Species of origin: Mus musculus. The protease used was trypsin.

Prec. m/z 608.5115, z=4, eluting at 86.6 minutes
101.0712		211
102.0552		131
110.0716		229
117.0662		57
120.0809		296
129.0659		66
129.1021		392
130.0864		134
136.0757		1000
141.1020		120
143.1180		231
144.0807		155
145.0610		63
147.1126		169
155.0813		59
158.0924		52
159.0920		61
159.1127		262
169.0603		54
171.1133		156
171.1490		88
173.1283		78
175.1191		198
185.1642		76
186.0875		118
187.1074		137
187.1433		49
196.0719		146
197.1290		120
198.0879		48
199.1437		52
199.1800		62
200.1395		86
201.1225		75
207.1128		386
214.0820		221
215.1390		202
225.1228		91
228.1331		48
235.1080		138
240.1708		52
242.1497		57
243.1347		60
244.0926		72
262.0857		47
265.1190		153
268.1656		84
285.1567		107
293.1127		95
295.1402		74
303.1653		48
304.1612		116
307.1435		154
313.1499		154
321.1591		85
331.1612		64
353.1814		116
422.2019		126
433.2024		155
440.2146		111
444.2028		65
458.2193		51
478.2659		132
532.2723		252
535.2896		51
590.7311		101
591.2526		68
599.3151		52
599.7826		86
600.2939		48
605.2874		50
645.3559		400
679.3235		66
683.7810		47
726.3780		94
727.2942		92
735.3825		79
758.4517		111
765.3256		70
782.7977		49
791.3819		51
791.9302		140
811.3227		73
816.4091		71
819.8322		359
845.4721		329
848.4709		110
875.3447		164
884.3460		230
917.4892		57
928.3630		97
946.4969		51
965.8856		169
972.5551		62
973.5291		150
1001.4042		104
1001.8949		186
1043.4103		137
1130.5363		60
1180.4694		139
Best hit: GSSVVAYEGQSWHDYC[Carbamidomethyl]FHC[Propionamide]K
Probability: 90%
Elemental formula: C107H147N29O33S2
Monoisotopic mass: 2430.0158 Da
Mass error: +0.5 ppm
Source protein: Four and a half LIM domains protein 1 (Fhl1, P97447)
Residues: 234-253
Identified fragments:
imm(Y) 136.0757
y1-H2O+ 129.1021
y12++ 819.8322
imm(F) 120.0809
y13++ 884.3460
imm(H) 110.0716
b3-H2O+ 214.0820
imm(Q) 101.0712
y14++ 965.8856
y1+ 147.1126
y13-H2O++ 875.3447
b4-H2O+ 313.1499
y8+ 1180.4694
y7+ 1043.4103
y1-NH3+ 130.0864
imm(E) 102.0552
y15++ 1001.4042
y8++ 590.7311
y10++ 727.2942
y2+ 321.1591
y12-NH3++ 811.3227
y5+ 765.3256
b4+ 331.1612
b2+ 145.0610
imm(W) 159.0920
a2+ 117.0662
y3+ 458.2193
y4+ 605.2874
y11-NH3++ 782.7977
a4+ 303.1653
y9++ 683.7810